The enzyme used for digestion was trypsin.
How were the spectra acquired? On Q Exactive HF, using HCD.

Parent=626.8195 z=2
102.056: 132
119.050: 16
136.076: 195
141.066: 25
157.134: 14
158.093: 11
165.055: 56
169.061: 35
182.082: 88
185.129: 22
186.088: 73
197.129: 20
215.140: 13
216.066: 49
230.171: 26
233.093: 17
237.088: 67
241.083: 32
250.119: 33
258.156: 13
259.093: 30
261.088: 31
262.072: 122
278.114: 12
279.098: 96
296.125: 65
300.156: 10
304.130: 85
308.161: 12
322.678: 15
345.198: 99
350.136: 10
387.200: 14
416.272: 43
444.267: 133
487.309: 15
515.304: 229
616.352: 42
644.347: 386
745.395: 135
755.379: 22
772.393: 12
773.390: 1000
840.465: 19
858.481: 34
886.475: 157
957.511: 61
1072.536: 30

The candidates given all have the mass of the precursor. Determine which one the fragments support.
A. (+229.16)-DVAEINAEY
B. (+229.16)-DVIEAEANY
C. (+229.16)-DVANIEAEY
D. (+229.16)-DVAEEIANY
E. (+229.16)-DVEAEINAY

Candidate D, (+229.16)-DVAEEIANY. Matched b and y fragment ions: 5 for A, 6 for B, 4 for C, 9 for D and 6 for E.

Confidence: 99%
Ions assigned:
* 102.056 = Imm-E
* 136.076 = Imm-Y
* 157.134 = internal IA-CO
* 158.093 = internal AN-CO
* 182.082 = y1
* 185.129 = internal IA
* 186.088 = internal AN
* 230.171 = intact tag
* 241.083 = internal EE-H2O
* 259.093 = internal EE
* 278.114 = y2-H2O
* 279.098 = y2-NH3
* 296.125 = y2
* 300.156 = internal VAE
* 345.198 = b1
* 350.136 = y3-NH3
* 416.272 = a2
* 444.267 = b2
* 487.309 = a3
* 515.304 = b3
* 616.352 = a4
* 644.347 = b4
* 745.395 = a5
* 755.379 = b5-H2O
* 773.390 = b5
* 858.481 = a6
* 886.475 = b6
* 957.511 = b7